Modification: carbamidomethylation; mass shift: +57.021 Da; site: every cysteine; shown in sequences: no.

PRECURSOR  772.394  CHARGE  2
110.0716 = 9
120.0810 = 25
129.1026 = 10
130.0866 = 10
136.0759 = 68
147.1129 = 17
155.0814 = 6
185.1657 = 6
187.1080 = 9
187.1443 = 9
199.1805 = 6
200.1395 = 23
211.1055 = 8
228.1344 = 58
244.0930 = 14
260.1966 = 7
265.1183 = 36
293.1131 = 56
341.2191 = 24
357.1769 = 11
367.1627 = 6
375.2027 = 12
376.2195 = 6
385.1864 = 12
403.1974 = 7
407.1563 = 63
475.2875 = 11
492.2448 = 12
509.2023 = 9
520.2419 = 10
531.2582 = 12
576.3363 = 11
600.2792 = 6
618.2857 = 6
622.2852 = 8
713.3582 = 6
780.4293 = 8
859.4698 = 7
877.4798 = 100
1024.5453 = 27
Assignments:
- y1, 147.11
- y2, 260.20
- y4, 475.29
- y5, 576.34
- y7, 780.43
- y8, 877.48
- y9, 1024.55
- b2, 293.11
- b3, 407.16
- b4, 520.24
- y1-H2O, 129.10
- y1-NH3, 130.09
- y8-H2O, 859.47
- a2, 265.12
- a4, 492.24
- internal PG, 155.08
- internal NL-CO, 200.14
- internal NL, 228.13
- internal EN, 244.09
- internal ENL, 357.18
- internal NLF, 375.20
- internal PGFT, 403.20
- internal PGFTQ, 531.26
- internal PGFTQS, 618.29
- imm F, 120.08
- imm Y, 136.08
Possible identities:
- YENLFPGFTQSLK (0.99)
Elemental formula: C73H106N16O21
Calculated mass: 1542.7718 Da
Intensity explained: 83%
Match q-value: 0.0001
From protein: Probable coatomer subunit beta' (copb-2, Q20168)

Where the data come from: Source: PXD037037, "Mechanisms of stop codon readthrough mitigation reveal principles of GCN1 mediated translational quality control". Species in the dataset: Caenorhabditis elegans and Homo sapiens. Proteins were proteolysed with trypsin. Mass spectrometer: Q Exactive HF. Fragmentation method: HCD.